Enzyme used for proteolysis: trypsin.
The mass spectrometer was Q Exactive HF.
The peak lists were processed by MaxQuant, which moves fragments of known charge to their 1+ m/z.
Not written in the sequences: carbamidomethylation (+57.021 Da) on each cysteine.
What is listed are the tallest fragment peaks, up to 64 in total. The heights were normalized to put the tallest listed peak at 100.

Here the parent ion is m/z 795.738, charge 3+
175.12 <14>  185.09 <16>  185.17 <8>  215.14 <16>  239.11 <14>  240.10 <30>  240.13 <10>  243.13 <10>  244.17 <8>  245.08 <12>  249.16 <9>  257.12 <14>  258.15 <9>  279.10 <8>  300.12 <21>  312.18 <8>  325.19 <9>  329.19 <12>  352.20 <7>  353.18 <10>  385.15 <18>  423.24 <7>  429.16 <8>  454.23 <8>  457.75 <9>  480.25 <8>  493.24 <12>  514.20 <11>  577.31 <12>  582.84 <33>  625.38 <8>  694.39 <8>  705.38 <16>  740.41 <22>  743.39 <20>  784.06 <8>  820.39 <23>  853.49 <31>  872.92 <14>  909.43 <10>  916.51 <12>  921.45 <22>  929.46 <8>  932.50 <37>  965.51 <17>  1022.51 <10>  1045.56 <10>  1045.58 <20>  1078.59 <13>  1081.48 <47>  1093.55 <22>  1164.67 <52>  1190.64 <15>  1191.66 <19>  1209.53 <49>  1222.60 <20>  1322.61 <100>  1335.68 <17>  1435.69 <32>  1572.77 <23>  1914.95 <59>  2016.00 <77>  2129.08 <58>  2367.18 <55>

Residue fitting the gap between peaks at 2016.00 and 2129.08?
The spacing of 113.08 matches leucine or isoleucine (L/I), whose residue mass is 113.08.

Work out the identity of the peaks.
175.12 [y1]; 329.19 [y3]; 577.31 [y5]; 705.38 [y6]; 353.18 [y6²⁺]; 820.39 [y7]; 921.45 [y8]; 1081.48 [y9]; 1209.53 [y10]; 1322.61 [y11]; 1435.69 [y12]; 1572.77 [y13]; 872.92 [y15²⁺]; 929.46 [y16²⁺]; 1914.95 [y17]; 2016.00 [y18]; 2129.08 [y19]; 257.12 [b2]; 239.11 [b2-H2O]; 240.10 [b2-NH3]; 352.20 [b3-H2O]; 454.23 [b4-NH3]; 694.39 [b7-H2O]; 932.50 [b9-H2O]; 1045.58 [b10-H2O]; 215.14 [int. LT]; 423.24 [int. IATH]

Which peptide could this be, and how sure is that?
QQLTGIATHILQCTDQTFGPR, very high, 99%

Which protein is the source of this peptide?
Large proline-rich protein BAG6 isoform X1 (bag6, A0AC58HBV5), residues 920 to 940.

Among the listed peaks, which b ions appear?
b2.

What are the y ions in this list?
y1, y3, y5, y6, y7, y8, y9, y10, y11, y12, y13, y15, y16, y17, y18 and y19.

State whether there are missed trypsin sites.
No site was missed.